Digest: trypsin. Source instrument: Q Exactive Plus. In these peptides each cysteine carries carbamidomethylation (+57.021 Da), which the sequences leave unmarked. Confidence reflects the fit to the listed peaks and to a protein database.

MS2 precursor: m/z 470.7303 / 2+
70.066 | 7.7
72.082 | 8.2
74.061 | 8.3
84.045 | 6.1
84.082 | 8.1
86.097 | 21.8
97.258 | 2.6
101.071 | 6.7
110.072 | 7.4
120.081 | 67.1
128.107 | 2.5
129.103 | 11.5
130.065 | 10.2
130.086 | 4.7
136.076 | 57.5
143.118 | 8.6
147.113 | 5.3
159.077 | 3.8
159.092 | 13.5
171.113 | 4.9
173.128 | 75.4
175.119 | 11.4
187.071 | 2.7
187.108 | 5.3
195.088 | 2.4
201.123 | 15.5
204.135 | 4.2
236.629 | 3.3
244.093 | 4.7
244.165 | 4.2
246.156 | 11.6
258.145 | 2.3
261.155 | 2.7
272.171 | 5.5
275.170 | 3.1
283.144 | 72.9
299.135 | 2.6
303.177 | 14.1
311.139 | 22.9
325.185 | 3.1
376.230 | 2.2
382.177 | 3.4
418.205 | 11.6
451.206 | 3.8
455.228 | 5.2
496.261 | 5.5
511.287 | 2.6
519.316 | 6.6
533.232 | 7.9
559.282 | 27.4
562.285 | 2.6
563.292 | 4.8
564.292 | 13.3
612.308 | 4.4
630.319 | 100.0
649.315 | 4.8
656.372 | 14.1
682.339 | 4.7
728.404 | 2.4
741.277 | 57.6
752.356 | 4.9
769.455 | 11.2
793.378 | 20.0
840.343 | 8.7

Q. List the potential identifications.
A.
* FYASPEAR [firm, 99%]

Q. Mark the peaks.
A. 70.066 -> imm(P); 84.045 -> imm(E-H2O); 120.081 -> imm(F); 136.076 -> imm(Y); 159.077 -> int. AS; 175.119 -> y1; 236.629 -> y4++; 246.156 -> y2; 283.144 -> a2; 311.139 -> b2; 382.177 -> b3; 455.228 -> y4-NH3; 559.282 -> y5; 612.308 -> y6-H2O; 630.319 -> y6; 793.378 -> y7

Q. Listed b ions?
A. b2 and b3.

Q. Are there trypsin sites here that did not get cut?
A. Missed cleavages: none.

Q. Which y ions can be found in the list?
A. y1, y2, y4, y5, y6 and y7.

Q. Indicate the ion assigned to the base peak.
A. Peak at m/z 630.319, assigned y6: the last 6 residues (ASPEAR), charge 1+.